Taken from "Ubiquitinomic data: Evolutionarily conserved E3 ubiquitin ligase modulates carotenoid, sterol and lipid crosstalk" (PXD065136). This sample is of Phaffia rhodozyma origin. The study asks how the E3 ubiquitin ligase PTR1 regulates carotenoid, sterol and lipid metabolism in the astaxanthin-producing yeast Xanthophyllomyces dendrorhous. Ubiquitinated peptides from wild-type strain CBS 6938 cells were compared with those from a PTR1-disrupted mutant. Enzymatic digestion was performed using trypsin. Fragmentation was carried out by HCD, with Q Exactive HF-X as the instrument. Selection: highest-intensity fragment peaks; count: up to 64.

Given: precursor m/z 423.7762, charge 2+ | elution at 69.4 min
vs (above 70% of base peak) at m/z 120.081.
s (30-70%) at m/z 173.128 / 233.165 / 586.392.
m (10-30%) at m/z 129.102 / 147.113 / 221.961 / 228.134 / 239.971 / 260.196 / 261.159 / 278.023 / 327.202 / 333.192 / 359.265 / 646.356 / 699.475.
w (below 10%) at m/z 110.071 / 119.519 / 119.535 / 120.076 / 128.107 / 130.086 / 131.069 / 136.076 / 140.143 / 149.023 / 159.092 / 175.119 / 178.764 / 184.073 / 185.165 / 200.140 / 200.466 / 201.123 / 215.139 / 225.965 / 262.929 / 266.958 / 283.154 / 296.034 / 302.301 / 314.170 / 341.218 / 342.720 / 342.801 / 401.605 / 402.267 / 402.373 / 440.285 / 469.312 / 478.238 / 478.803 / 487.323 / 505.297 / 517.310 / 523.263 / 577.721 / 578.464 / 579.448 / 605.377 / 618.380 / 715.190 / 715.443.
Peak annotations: y1 147.113, y2 260.196, y3 359.265, y4 487.323, y5 586.392, y6 699.475, b2 261.159, y1-H2O 129.102, y1-NH3 130.086, y4-H2O 469.312, a2 233.165, VQ-CO internal 200.140, VQ internal 228.134, VQV internal 327.202, LVQ internal 341.218, LVQV internal 440.285, F immonium 120.081
Call: FLVQVIK
Match confidence: secure, 99%
Modifications: none
Elemental formula: C42H71N9O9
Monoisotopic mass: 845.5375 Da
Error: +0.4 ppm
Explained intensity: 60%
Backbone bonds with an ion: 6 of 6
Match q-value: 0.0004
Organism: Phaffia rhodozyma
Neutral mass: 845.538 Da
Residues whose order the peaks leave open: none